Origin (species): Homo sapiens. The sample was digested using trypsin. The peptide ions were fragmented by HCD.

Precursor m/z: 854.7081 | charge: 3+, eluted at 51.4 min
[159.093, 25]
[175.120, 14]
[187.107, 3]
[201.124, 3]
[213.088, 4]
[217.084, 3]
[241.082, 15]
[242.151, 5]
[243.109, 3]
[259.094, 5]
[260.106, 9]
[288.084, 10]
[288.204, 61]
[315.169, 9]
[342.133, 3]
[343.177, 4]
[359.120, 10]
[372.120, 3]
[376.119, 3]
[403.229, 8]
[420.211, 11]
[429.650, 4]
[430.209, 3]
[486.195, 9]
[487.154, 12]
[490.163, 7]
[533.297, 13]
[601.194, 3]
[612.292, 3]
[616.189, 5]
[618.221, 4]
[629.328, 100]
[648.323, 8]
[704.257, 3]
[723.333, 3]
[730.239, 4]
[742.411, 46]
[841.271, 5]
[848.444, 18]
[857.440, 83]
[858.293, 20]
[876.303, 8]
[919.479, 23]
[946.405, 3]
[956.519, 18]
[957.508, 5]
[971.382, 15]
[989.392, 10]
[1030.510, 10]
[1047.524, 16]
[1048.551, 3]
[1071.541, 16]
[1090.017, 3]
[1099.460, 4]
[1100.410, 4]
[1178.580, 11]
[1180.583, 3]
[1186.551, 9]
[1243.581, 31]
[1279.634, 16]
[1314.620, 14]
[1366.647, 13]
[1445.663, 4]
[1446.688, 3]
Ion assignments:
m/z 175.12: y1+
m/z 288.20: y2+
m/z 403.23: y3+
m/z 629.33: y5+
m/z 315.17: y5++
m/z 742.41: y6+
m/z 857.44: y7+
m/z 956.52: y8+
m/z 1071.54: y9+
m/z 1186.55: y10+
m/z 1243.58: y11+
m/z 1314.62: y12+
m/z 1445.66: y13+
m/z 723.33: y13++
m/z 259.09: b2+
m/z 876.30: b7+
m/z 989.39: b8+
m/z 241.08: b2-H2O+
m/z 372.12: b3-H2O+
m/z 487.15: b4-H2O+
m/z 616.19: b5-H2O+
m/z 730.24: b6-H2O+
m/z 858.29: b7-H2O+
m/z 971.38: b8-H2O+
m/z 1100.41: b9-NH3+
m/z 242.15: internal-QI
m/z 243.11: internal-NQ
m/z 260.11: internal-QM
m/z 288.08: internal-GDD
m/z 342.13: internal-PED
m/z 359.12: internal-DEN
m/z 376.12: internal-EMD
m/z 490.16: internal-MDEN
Suggested sequence: (+42.01)-SEMDENQIQMAGDDVDLPEDLR
Estimated confidence: secure
Formula: C103H164N28O44S2 | Monoisotopic mass: 2561.0898 Da | Precursor mass error: +5.0 ppm | Protein match: Complexin-4 (CPLX4, Q7Z7G2) | Position in protein: 86-107 | Species: Homo sapiens | Order not shown by the fragments: S1-E2, M3-Q7, P18-E19